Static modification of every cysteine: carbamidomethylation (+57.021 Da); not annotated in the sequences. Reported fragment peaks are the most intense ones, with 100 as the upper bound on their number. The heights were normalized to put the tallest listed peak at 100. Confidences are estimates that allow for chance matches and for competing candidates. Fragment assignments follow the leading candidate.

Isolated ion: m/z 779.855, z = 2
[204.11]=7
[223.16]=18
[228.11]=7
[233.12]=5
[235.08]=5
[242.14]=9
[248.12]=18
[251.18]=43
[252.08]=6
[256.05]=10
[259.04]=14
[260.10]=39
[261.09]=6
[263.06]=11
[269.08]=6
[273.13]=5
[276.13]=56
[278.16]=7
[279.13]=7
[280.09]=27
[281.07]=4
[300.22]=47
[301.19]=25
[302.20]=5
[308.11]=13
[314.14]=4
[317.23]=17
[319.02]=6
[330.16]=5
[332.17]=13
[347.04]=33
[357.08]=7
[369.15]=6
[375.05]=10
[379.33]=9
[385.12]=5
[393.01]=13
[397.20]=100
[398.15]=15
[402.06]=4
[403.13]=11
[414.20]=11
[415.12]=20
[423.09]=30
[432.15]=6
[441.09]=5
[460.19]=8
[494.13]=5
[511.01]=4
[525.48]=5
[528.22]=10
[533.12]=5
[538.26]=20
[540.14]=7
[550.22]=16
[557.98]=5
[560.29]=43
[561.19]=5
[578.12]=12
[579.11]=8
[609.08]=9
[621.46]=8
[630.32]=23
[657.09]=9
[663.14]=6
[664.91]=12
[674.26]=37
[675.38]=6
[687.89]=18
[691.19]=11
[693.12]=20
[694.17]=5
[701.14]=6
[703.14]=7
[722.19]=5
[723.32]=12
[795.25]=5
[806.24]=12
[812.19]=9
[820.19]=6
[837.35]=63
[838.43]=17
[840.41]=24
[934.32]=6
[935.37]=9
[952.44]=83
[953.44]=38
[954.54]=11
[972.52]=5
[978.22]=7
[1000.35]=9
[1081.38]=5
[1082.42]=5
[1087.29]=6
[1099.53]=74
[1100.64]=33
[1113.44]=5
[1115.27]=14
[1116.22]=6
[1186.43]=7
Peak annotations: y3+ at 397.20, y7+ at 952.44, y8+ at 1099.53, y6+ at 837.35, b3+ at 300.22, y4+ at 560.29, y2+ at 260.10, y7+ isotope at 953.44, y5+ at 674.26, y8+ isotope at 1100.64, y9++ at 630.32, y10++ at 687.89, y6+ isotope at 838.43, y8++ at 550.22, y3+ isotope at 398.15, y11++ at 723.32, y7-NH3+ at 935.37, y2-H2O+ at 242.14, b4+ at 460.19, y7-H2O+ at 934.32, a4+ at 432.15, y5+ isotope at 675.38, y4+ isotope at 561.19, y8-NH3+ at 1082.42, b6+ at 722.19, y8-H2O+ at 1081.38
Potential peptides:
1. IADCFDYNYHLK (confidence 99%)
Modified residues: only the fixed ones | Molecular formula: C71H99N17O21S | Calculated mass: 1557.6922 Da | Cleavages seen: 10 of 11 | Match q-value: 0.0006 | Protein match: Adenylosuccinate lyase (purB, P12047) | Measured neutral mass: 1557.695 Da

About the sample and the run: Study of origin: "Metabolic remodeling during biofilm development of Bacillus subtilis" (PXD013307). The sample was obtained from Bacillus subtilis subsp. subtilis NCIB 3610 = ATCC 6051 = DSM 10. Recorded for this sample: strain: NCIB 3610; material: pellicle biofilm cells; time: 28 h. The proteins were cleaved with trypsin. Fragmentation mode: HCD. Fragment m/z values are accurate only to about 0.5.